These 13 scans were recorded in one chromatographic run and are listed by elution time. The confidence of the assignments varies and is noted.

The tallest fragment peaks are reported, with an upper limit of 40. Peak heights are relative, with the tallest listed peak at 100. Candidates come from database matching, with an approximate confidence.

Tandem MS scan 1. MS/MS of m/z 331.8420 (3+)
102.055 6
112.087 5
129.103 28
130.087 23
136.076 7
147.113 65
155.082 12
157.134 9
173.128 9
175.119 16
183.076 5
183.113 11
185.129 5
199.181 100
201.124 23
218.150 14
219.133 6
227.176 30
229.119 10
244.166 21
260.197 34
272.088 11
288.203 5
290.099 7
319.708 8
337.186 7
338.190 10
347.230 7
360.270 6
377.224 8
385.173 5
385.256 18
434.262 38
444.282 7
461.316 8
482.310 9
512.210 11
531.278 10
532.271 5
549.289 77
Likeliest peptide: EE[Dehydrated]DRPPLR, probability 0.15; alternatively E[Dehydrated]EDRPPLR, probability 0.15; alternatively EED[Dehydrated]RPPLR, probability 0.05
These differ only in where the modification sits.
Assignments (best match): a1 = 102.055, imm R-17 = 112.087, y1 = 175.119, y2 = 288.203, y5^2+ = 319.708, y6^2+ = 377.224, y3 = 385.256, y4 = 482.310, b4 = 512.210

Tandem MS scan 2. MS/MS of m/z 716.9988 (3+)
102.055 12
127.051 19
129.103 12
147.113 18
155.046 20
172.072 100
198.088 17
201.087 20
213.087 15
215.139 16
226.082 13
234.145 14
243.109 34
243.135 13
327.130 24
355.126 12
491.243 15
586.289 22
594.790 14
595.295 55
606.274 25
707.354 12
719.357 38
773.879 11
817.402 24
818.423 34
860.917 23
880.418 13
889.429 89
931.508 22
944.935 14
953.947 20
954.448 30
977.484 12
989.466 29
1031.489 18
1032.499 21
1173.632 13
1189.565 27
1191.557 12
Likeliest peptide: GNAEGSSDEEGK[Carbamidomethyl]LVIDEQSK, probability 0.70
Assignments: imm E = 102.055, y1-18 = 129.103, y1 = 147.113, b2-17 = 155.046, b2 = 172.072, AE internal = 201.087, b3-17 = 226.082, y2 = 234.145, b3 = 243.109, b4-17 = 355.126, y4 = 491.243, y5 = 606.274, y6 = 719.357, y13^2+ = 773.879, y14^2+ = 817.402, y7 = 818.423, y15^2+ = 860.917, y16-18^2+ = 880.418, y16^2+ = 889.429, y8 = 931.508, y17-18^2+ = 944.935, y17^2+ = 953.947, y17^2+ M+1 = 954.448, y18^2+ = 989.466

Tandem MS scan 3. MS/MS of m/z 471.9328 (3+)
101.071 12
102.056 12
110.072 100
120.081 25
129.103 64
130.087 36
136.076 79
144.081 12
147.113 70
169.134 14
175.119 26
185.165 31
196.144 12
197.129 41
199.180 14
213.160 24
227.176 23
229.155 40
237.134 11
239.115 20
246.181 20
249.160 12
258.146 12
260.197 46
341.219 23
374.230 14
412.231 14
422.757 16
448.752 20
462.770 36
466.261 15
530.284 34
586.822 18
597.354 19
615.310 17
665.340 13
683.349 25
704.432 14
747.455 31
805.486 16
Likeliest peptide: QLLYDAIK[Carbamidomethyl]HQK, probability 0.75
Assignments: a1 = 101.071, imm H = 110.072, y1-18 = 129.103, y1-17 = 130.087, imm Y = 136.076, y1 = 147.113, LL-28 internal = 199.180, LL internal = 227.176, y2-17 = 258.146, y3 = 412.231, y7^2+ = 448.752, precursor-17^3+ = 466.261, y8^2+ = 530.284, y9^2+ = 586.822, y4 = 597.354, b5-18 = 615.310

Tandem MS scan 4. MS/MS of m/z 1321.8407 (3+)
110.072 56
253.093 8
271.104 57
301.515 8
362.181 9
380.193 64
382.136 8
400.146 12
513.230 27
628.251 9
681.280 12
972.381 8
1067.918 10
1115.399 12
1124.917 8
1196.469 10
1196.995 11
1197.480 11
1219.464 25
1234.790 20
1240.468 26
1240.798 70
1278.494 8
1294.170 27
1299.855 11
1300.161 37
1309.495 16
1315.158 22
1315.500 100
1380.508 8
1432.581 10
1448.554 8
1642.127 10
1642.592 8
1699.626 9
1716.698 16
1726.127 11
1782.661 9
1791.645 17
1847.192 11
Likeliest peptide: ELHGEDEEEEEEDEEM[Oxidation]RDAPDVETMNTEDIEHD isolated at M+2, probability 0.70; alternatively ELHGEDEEEEEEDEEMRDAPDVETM[Oxidation]NTEDIEHD isolated at M+2, probability 0.15
These differ only in where the modification sits.
Assignments (best match): imm H = 110.072, y2-18 = 253.093, y2 = 271.104, b3-18 = 362.181, b3 = 380.193, y3-18 = 382.136, y3 = 400.146, y4 = 513.230, y5 = 628.251, b6 = 681.280, y8 = 972.381, b18-17^2+ = 1115.399, y20^2+ = 1196.469, y31^3+ = 1240.468, y31^3+ M+1 = 1240.798, y22-18^2+ = 1309.495, precursor-18^3+ = 1315.158, precursor-17^3+ = 1315.500, y12 = 1432.581, b14 = 1699.626, y30-18^2+ = 1782.661, y30^2+ = 1791.645

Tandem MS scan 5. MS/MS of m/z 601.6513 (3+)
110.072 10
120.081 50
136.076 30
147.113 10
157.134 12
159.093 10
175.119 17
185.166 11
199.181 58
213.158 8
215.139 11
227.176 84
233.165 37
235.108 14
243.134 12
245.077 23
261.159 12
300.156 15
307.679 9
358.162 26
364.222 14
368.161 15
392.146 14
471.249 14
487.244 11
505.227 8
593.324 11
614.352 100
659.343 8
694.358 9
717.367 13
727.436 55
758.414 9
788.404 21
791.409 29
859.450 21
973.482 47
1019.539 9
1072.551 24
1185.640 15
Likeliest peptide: IFDEILVNAADNK[Carbamidomethyl]QR, probability 0.70
Assignments: imm F = 120.081, y1 = 175.119, a2 = 233.165, b2 = 261.159, DEI internal = 358.162, FDE internal = 392.146, DEIL internal = 471.249, y8^2+ = 487.244, b4 = 505.227, y10^2+ = 593.324, y5 = 717.367, y6 = 788.404, y7 = 859.450, y8 = 973.482, y9 = 1072.551, y10 = 1185.640

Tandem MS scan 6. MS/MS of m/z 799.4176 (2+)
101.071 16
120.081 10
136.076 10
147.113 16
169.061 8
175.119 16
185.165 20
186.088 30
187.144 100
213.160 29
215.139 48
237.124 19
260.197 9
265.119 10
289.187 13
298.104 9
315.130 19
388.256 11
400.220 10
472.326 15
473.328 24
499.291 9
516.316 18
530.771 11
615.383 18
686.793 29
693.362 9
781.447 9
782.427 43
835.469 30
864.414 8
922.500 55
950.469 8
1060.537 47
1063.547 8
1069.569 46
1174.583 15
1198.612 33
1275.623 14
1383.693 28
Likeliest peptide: TLGQEFSGYVQQIK, probability 0.99
Calculated monoisotopic mass: 1596.8148 Da
Assignments: imm Q = 101.071, imm F = 120.081, imm Y = 136.076, y1 = 147.113, GQ internal = 186.088, a2 = 187.144, b2 = 215.139, y2 = 260.197, GQE internal = 315.130, y3 = 388.256, b4 = 400.220, y4-17 = 499.291, y4 = 516.316, y5 = 615.383, y7 = 835.469, y8 = 922.500, y9 = 1069.569, y10 = 1198.612, y12 = 1383.693

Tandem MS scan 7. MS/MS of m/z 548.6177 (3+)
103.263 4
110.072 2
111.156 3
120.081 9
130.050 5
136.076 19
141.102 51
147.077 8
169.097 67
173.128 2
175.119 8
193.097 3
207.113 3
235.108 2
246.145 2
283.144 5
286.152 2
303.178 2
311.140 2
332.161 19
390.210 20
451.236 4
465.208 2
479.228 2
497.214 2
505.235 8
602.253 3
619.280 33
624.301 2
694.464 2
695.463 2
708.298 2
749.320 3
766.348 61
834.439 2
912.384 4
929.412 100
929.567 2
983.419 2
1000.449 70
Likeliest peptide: ISPFHDIPLYADAGK, probability 0.40
Assignments: imm H = 110.072, imm F = 120.081, imm Y = 136.076, a2 = 173.128, y6 = 624.301, y8 = 834.439

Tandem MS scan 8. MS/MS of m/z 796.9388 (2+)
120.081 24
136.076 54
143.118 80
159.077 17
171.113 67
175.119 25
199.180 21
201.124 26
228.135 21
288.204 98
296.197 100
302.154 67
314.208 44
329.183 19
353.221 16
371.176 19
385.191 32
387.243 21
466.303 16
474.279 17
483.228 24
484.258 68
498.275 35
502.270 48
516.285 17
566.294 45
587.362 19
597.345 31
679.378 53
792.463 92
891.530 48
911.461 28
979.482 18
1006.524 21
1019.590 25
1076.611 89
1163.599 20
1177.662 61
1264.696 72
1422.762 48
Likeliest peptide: AVGTSTGQVLLYDLR, probability 0.99
Calculated monoisotopic mass: 1591.8570 Da
Assignments: imm Y = 136.076, a2 = 143.118, GT internal = 159.077, b2 = 171.113, y1 = 175.119, b3 = 228.135, y2 = 288.204, b4 = 329.183, y4 = 566.294, y5 = 679.378, y6 = 792.463, y7 = 891.530, y8 = 1019.590, y9 = 1076.611, y10 = 1177.662, y11 = 1264.696, y13 = 1422.762

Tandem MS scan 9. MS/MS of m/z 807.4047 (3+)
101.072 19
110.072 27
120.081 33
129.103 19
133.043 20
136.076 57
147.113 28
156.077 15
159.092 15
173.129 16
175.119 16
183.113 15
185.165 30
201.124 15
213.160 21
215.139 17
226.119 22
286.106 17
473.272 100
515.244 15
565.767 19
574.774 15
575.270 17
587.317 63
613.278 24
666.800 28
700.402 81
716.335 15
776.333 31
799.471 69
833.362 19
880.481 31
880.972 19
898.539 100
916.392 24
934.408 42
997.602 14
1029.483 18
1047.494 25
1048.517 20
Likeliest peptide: EH[Carbamidomethyl]FAAYGTLTDC[Carbamidomethyl]VVVLNPQTK, probability 0.60; alternatively E[Carbamidomethyl]HFAAYGTLTDC[Carbamidomethyl]VVVLNPQTK, probability 0.15
These differ only in where the modification sits.
Assignments (best match): imm Q = 101.072, imm H = 110.072, imm F = 120.081, y1-18 = 129.103, imm C(cam) = 133.043, imm Y = 136.076, y1 = 147.113, VL-28 internal = 185.165, VL internal = 213.160, TL internal = 215.139, PQ internal = 226.119, y4 = 473.272, b9-18^2+ = 515.244, b10-18^2+ = 565.767, b10^2+ = 574.774, y5 = 587.317, b5 = 613.278, y6 = 700.402, b6 = 776.333, y7 = 799.471, b7 = 833.362, y8 = 898.539, b8-18 = 916.392, b8 = 934.408, y9 = 997.602, b9-18 = 1029.483, b9 = 1047.494

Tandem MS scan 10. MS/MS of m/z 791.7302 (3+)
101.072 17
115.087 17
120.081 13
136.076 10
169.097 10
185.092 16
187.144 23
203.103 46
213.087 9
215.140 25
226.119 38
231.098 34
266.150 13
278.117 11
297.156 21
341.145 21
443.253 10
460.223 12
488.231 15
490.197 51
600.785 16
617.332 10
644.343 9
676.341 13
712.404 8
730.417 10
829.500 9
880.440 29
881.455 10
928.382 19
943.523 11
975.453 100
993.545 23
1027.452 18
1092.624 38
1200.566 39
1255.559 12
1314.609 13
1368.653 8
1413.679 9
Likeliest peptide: TEPSVSVFLVNPQPSN[Deamidated]GHFSTK, probability 0.85
Calculated monoisotopic mass: 2372.1648 Da
Assignments: imm Q = 101.072, imm F = 120.081, a2 = 203.103, b2-18 = 213.087, b2 = 231.098, y9^2+ = 488.231, y11^2+ = 600.785, PSVSVF internal = 617.332, y6 = 676.341, y9 = 975.453, y11 = 1200.566, y12 = 1314.609, y13 = 1413.679

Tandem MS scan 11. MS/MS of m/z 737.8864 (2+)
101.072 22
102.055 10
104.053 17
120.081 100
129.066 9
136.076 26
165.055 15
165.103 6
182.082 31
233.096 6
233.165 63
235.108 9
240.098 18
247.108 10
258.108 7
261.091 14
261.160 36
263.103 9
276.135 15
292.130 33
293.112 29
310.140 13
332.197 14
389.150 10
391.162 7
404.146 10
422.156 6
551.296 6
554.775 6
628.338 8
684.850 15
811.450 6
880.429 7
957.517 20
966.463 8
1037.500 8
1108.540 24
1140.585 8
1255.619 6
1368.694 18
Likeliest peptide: IADFAPEVAWVTR, probability 0.60
Assignments: imm E = 102.055, imm F = 120.081, y8 = 957.517

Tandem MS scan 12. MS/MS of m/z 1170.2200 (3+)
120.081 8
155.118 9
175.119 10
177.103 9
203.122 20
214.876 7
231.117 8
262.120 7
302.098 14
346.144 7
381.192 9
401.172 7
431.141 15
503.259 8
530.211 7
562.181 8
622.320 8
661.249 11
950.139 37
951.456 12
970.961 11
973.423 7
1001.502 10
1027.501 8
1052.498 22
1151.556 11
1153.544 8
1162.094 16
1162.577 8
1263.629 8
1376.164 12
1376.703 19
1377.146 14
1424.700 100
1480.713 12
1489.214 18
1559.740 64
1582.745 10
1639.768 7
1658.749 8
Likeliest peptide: VMDGEEPPEMLQVLGPKPTLTEGSPEEDAAADR, probability 0.90
Calculated monoisotopic mass: 3507.6385 Da
Assignments: y1 = 175.119, a2 = 203.122, b2 = 231.117, DGE internal = 302.098, b3 = 346.144, DGEE internal = 431.141, y5 = 503.259, b6 = 661.249, y19^2+ = 970.961, y9 = 973.423, y20^2+ = 1027.501, y26^2+ = 1376.164, y27^2+ = 1424.700, y28-17^2+ = 1480.713, y28^2+ = 1489.214, y31^2+ = 1639.768, y16 = 1658.749

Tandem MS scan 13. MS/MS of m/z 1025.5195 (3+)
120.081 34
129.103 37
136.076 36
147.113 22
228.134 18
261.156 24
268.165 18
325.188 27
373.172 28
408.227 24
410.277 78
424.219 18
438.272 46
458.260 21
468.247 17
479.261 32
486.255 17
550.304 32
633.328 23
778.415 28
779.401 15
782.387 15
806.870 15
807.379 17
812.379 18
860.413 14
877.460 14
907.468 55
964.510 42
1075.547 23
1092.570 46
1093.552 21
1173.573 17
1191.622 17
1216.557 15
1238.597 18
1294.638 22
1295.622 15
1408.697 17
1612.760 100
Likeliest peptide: VGTDILEEEITKFEDYVQSVDIAAFNK isolated at M+1, probability 0.99
Calculated monoisotopic mass: 3072.5179 Da
Assignments: imm F = 120.081, a2 = 129.103, imm Y = 136.076, y1 = 147.113, VQ internal = 228.134, y2 = 261.156, b4 = 373.172, y3 = 408.227, a5 = 458.260, b5-18 = 468.247, y4 = 479.261, b5 = 486.255, y5 = 550.304, y7 = 778.415, b15^2+ = 860.413, y9 = 964.510, y10-17 = 1075.547, y10 = 1092.570, y20^2+ = 1173.573, y11 = 1191.622, y22^2+ = 1294.638, y24^2+ = 1408.697

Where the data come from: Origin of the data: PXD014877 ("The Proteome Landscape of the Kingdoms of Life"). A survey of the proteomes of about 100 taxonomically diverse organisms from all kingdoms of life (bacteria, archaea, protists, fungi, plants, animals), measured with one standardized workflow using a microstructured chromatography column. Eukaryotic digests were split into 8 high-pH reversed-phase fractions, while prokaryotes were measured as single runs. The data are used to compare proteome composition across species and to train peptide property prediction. Sample details: organism: Gallus gallus; fraction: high-pH fraction 7. Digestion was done with trypsin. Fragment spectra were generated by HCD and measured on Q Exactive.